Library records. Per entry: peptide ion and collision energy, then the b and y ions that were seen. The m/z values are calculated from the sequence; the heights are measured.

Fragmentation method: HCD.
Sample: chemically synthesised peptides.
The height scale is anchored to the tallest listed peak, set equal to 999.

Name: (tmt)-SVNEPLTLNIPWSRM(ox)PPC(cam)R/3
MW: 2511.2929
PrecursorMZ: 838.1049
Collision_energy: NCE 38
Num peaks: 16
175.119 418 y(1)
317.202 325 b(1)
416.271 209 b(2)
432.202 23 y(3)
529.255 441 y(4)
530.314 256 b(3)
601.781 46 y(9)^2
659.356 999 b(4)
756.409 70 b(5)
869.493 209 b(6)
919.012 93 b(14)^2
927.479 46 y(15)^2
970.541 163 b(7)
1083.625 70 b(8)
1197.668 163 b(9)
1310.752 70 b(10)

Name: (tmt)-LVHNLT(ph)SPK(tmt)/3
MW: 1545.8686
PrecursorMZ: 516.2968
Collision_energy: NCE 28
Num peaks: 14
237.168 80 y(2)^2
290.194 160 b(3)^2
343.254 40 b(1)
347.216 999 b(4)^2
376.276 220 y(1)
403.758 410 b(5)^2
442.323 100 b(2)
473.328 689 y(2)
484.754 30 y(6)^2
494.265 30 b(6)^2
560.361 360 y(3)
579.382 230 b(3)
693.424 60 b(4)
741.375 20 y(4)

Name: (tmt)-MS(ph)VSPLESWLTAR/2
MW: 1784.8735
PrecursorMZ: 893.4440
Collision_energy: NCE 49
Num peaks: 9
175.119 999 y(1)
246.156 240 y(2)
347.204 110 y(3)
361.211 759 b(1)
460.288 130 y(4)
646.367 100 y(5)
733.399 170 y(6)
862.442 40 y(7)
1072.579 90 y(9)

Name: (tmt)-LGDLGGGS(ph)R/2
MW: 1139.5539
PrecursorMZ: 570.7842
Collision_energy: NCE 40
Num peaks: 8
175.119 280 y(1)
343.254 180 b(1)
400.276 80 b(2)
515.303 999 b(3)
628.387 130 b(4)
685.408 180 b(5)
742.430 150 b(6)
799.451 50 b(7)

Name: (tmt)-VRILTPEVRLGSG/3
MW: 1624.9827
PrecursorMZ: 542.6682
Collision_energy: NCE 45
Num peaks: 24
163.071 300 y(2)
220.093 62 y(3)
243.174 737 b(2)^2
299.716 100 b(3)^2
329.239 450 b(1)
333.177 62 y(4)
356.258 112 b(4)^2
406.781 325 b(5)^2
407.725 137 y(8)^2
455.308 37 b(6)^2
485.340 112 b(2)
489.278 112 y(5)
519.829 961 b(7)^2
569.363 162 b(8)^2
571.332 25 y(11)^2
588.346 999 y(6)
598.424 62 b(3)
717.389 375 y(7)
812.556 50 b(5)
814.442 912 y(8)
915.489 137 y(9)
1028.573 112 y(10)
1038.651 112 b(7)
1141.658 87 y(11)

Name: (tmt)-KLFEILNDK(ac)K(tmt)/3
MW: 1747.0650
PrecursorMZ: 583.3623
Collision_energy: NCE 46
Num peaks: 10
273.694 40 y(2)^2
376.276 759 y(1)
471.349 949 b(2)
546.381 549 y(2)
618.418 559 b(3)
661.408 180 y(3)
747.460 999 b(4)
775.451 240 y(4)
860.544 100 b(5)
888.535 60 y(5)

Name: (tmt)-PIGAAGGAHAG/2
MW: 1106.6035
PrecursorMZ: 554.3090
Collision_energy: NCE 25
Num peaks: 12
284.135 120 y(3)
355.172 20 y(4)
440.307 20 b(2)
469.215 20 y(6)
481.274 999 b(9)^2
516.793 699 b(10)^2
568.366 20 b(4)
639.403 30 b(5)
668.311 10 y(9)
696.424 10 b(6)
753.446 40 b(7)
824.483 310 b(8)

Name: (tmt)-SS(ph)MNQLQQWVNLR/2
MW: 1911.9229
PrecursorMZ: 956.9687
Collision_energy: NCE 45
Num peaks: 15
175.119 999 y(1)
288.203 230 y(2)
317.202 629 b(1)
402.246 180 y(3)
501.314 190 y(4)
687.394 180 y(5)
729.284 50 b(4)
815.452 80 y(6)
857.343 130 b(5)
943.511 100 y(7)
1056.595 80 y(8)
1098.485 40 b(7)
1184.653 60 y(9)
1298.696 50 y(10)
1429.737 40 y(11)

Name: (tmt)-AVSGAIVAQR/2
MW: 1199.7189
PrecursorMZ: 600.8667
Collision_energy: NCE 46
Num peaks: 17
175.119 529 y(1)
301.207 430 b(1)
303.178 70 y(2)
374.215 80 y(3)
400.276 180 b(2)
473.283 60 y(4)
487.308 100 b(3)
544.329 410 b(4)
586.367 40 y(5)
615.366 999 b(5)
657.404 20 y(6)
714.426 50 y(7)
728.450 390 b(6)
801.458 100 y(8)
827.519 70 b(7)
898.556 20 b(8)
900.526 80 y(9)

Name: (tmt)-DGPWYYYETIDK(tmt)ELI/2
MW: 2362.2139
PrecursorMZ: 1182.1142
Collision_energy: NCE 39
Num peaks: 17
345.197 999 b(1)
374.229 120 y(3)
402.219 350 b(2)
499.271 150 b(3)
685.351 500 b(4)
731.486 649 y(4)
846.513 220 y(5)
848.414 629 b(5)
995.504 110 b(12)^2
1011.477 390 b(6)
1060.025 180 b(13)^2
1060.645 140 y(7)
1174.541 180 b(7)
1303.583 130 b(8)
1352.751 110 y(9)
1515.814 90 y(10)
1632.742 100 b(11)

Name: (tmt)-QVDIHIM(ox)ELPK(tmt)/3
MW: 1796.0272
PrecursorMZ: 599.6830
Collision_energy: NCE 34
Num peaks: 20
237.168 20 y(2)^2
358.229 90 b(1)
376.276 220 y(1)
411.737 480 b(5)^2
457.297 50 b(2)
468.279 90 b(6)^2
473.328 999 y(2)
541.797 120 b(7)^2
556.820 40 y(7)^2
572.324 929 b(3)
586.413 120 y(3)
606.318 100 b(8)^2
613.362 30 y(8)^2
662.860 20 b(9)^2
685.408 659 b(4)
715.455 130 y(4)
822.467 170 b(5)
862.491 70 y(5)
935.551 30 b(6)
975.575 40 y(6)

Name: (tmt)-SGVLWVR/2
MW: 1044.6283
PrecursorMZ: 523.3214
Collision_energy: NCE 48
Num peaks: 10
175.119 869 y(1)
274.187 100 y(2)
317.202 110 b(1)
374.224 509 b(2)
460.267 50 y(3)
473.292 999 b(3)
573.351 30 y(4)
586.376 420 b(4)
729.441 20 y(6)
772.456 20 b(5)

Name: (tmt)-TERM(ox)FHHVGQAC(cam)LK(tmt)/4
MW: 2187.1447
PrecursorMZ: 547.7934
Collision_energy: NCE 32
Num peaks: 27
245.184 30 y(2)^2
308.684 30 b(3)^2
325.199 150 y(3)^2
360.717 40 y(4)^2
376.276 999 y(1)
395.533 210 b(7)^3
428.555 110 b(8)^3
447.563 140 b(9)^3
460.260 40 b(2)
489.360 829 y(2)
490.249 639 b(10)^3
502.792 50 y(7)^2
513.928 460 b(11)^3
524.266 410 b(6)^2
567.271 220 b(12)^3
571.321 70 y(8)^2
592.795 549 b(7)^2
642.329 210 b(8)^2
649.390 679 y(3)
670.840 180 b(9)^2
720.428 420 y(4)
734.870 240 b(10)^2
770.388 180 b(11)^2
848.486 50 y(5)
850.403 40 b(12)^2
905.508 200 y(6)
1047.524 20 b(6)